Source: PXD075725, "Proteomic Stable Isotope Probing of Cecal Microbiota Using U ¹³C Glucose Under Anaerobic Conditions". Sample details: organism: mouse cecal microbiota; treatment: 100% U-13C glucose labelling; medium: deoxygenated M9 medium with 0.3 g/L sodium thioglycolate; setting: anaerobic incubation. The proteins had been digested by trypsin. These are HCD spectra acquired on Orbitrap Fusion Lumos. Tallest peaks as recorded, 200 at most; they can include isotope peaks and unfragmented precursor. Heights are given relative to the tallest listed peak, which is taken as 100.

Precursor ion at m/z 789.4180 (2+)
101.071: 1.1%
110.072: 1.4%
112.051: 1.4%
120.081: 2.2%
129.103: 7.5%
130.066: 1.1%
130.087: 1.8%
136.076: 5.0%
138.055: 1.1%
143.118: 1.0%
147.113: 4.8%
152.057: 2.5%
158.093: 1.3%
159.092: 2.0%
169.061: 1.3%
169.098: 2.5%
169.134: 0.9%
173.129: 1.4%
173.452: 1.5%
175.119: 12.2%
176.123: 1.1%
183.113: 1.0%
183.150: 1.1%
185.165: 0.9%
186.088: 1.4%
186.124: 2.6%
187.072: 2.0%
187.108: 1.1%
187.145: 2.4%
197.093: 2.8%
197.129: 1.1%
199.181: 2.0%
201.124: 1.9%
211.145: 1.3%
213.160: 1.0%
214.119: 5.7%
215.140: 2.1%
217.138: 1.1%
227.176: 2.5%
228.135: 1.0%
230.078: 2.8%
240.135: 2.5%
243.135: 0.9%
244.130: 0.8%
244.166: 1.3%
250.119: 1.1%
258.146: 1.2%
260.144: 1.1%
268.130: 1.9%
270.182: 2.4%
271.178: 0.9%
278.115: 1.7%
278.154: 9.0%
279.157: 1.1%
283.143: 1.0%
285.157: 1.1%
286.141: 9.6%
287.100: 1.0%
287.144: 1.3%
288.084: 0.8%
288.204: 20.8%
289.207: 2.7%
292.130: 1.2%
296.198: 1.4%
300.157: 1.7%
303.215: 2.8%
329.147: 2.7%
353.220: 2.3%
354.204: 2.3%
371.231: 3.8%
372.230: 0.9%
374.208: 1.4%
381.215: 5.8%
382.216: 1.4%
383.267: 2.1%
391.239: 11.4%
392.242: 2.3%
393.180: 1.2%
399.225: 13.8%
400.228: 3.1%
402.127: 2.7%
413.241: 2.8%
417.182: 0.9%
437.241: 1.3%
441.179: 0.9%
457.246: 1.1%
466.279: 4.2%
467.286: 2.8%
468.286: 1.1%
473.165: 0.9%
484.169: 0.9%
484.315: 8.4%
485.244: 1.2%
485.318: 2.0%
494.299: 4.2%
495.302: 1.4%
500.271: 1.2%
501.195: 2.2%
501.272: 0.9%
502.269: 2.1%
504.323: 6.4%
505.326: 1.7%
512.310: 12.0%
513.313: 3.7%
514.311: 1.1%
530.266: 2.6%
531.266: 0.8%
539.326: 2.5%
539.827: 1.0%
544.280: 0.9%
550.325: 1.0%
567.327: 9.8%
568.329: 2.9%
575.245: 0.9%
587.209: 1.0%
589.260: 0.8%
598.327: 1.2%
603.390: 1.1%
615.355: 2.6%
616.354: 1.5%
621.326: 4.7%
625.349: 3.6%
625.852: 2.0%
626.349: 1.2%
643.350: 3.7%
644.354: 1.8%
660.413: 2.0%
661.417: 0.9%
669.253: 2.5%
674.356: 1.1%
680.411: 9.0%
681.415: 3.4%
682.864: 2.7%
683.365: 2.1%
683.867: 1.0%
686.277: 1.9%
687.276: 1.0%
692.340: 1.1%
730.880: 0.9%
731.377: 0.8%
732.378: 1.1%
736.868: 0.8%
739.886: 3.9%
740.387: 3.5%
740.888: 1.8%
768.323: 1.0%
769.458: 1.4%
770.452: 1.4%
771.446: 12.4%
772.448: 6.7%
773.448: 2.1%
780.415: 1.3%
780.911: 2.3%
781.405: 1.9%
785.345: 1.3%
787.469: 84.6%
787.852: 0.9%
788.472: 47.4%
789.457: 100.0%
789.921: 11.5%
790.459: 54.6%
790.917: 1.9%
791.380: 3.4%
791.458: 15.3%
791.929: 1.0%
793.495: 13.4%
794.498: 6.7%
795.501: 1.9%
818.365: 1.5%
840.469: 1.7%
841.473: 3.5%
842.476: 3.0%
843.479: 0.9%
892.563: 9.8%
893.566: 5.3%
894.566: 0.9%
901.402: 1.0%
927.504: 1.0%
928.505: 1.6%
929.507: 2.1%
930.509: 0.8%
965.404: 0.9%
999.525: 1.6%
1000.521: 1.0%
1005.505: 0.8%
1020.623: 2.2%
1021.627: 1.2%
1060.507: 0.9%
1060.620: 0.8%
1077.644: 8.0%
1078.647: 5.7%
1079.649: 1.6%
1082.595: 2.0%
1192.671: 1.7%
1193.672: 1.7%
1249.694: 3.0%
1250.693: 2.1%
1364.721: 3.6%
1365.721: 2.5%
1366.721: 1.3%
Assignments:
ion	m/z
y1 +R	175.119
y2 +K	303.215
y3 +Y	466.279
y4 +T	567.327
y5 +L	680.411
y6 +L	793.495
y7 +V	892.563
y8 +Q	1020.623
y9 +G	1077.644
y9(2+)	539.326
y10 +D	1192.671
y11 +G	1249.694
y11(2+)	625.349
y12 +D	1364.721
y12(2+)	682.864
y13(2+) +N	739.886
b2 +VN	214.119
b3 +D	329.147
b5 +GD	501.195
b7 +GQ	686.277
b8 +V	785.345
y1-NH3	158.093
y9-NH3	1060.620
y12-NH3(2+)	674.356
y13-H2O(2+)	730.880
b2-NH3	197.093
b5-NH3	484.169
b7-NH3	669.253
b8-NH3	768.323
a2	186.124
parent-H2O(2+)	780.415
parent-NH3(2+)	780.911
GDG internal	230.078
GQV internal	285.157
NDG internal	287.100
DGD internal	288.084
NDGD internal	402.127
imm(Q)	101.071
imm(Y)	136.076
y1 isotope	176.123
y9(2+) isotope	539.827
y4 isotope	568.329
y11(2+) isotope	625.852
y11(2+) 2nd isotope	626.349
y5 isotope	681.415
y12(2+) isotope	683.365
y12(2+) 2nd isotope	683.867
b7 isotope	687.276
y13-H2O(2+) isotope	731.377
y13(2+) isotope	740.387
y13(2+) 2nd isotope	740.888
y6 isotope	794.498
y6 2nd isotope	795.501
y7 isotope	893.566
y7 2nd isotope	894.566
y8 isotope	1021.627
y9 isotope	1078.647
y9 2nd isotope	1079.649
y10 isotope	1193.672
y11 isotope	1250.693
y12 isotope	1365.721
y12 2nd isotope	1366.721
Possible peptides:
1) VNDGDGQVLLTYKR (99%)
Modifications: none; Formula: C68H112N20O23; Theoretical neutral mass: 1576.8209 Da; Explained intensity: 23%; Bond coverage: 13 of 13; Measured neutral mass: 1576.821 Da; Residues the ladder does not order: none